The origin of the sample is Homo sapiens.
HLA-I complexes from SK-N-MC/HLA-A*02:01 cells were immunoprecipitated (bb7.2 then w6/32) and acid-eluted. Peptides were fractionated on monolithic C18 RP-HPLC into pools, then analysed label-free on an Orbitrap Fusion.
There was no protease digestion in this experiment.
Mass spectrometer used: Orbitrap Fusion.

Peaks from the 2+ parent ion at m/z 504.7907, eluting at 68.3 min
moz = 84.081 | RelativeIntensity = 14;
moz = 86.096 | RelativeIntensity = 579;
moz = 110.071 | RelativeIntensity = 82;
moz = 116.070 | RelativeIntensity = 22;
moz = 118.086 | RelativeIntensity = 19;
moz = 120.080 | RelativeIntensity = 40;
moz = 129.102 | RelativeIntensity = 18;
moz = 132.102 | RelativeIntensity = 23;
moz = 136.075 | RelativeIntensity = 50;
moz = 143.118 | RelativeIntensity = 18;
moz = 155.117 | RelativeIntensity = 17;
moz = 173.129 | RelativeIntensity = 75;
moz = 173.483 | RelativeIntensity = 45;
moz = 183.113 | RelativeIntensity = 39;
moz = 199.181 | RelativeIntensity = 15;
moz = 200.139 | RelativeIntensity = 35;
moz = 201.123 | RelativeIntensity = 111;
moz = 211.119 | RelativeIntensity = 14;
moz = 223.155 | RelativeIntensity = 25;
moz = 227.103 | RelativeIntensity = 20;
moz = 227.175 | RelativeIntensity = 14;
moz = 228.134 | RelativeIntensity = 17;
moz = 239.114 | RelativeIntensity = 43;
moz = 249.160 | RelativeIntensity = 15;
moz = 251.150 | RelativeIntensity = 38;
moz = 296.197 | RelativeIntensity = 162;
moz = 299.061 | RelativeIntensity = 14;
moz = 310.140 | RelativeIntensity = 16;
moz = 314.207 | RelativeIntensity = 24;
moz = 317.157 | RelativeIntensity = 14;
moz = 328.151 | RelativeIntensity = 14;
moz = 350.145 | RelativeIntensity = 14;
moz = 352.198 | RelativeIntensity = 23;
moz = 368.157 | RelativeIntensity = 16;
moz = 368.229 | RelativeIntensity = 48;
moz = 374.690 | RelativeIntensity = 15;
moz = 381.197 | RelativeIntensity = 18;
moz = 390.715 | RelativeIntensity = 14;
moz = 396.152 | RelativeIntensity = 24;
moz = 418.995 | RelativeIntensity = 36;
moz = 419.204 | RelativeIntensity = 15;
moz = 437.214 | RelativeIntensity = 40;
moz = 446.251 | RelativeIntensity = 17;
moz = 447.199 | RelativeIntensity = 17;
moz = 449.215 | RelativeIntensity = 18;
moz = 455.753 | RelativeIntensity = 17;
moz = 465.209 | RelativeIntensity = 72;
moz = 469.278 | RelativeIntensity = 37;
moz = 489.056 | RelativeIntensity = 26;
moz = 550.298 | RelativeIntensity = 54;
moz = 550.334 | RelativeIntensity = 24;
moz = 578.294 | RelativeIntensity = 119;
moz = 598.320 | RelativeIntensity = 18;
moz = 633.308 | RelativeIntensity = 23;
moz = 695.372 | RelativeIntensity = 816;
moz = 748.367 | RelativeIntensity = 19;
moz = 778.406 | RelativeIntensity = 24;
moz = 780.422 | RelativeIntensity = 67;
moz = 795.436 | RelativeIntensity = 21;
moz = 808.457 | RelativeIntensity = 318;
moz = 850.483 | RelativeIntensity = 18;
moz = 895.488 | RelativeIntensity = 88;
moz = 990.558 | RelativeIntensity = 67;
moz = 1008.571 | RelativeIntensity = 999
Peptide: LSLPETHLV, probability 99%
Molecular formula: C46H77N11O14; Theoretical neutral mass: 1007.5651 Da; Intensity explained: 81%; Bond coverage: 8 of 8; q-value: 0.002; Protein: Nucleolar pre-ribosomal-associated protein 1 (URB1, O60287); Residues: 1128-1136; Precursor neutral mass: 1007.567 Da
Fragment ions: p at 1008.571, y6 at 695.372, immonium L/I at 86.096, y7 at 808.457, b3-H2O at 296.197, internal PETHL at 578.294, b2 at 201.123, y8 at 895.488, immonium H at 110.071, a2 at 173.129, internal PETH at 465.209, y3 at 368.229, internal TH at 239.114, b2-H2O at 183.113, internal HL at 251.150, y4 at 469.278, internal HL-CO at 223.155, b3 at 314.207, b7 at 778.406, internal THL at 352.198, internal PE at 227.103, y1 at 118.086, y5 at 598.320, b8++ at 446.251, internal PET-H2O at 310.140, internal ETH at 368.157, internal TH-CO at 211.119, internal ETH-H2O at 350.145, internal PET at 328.151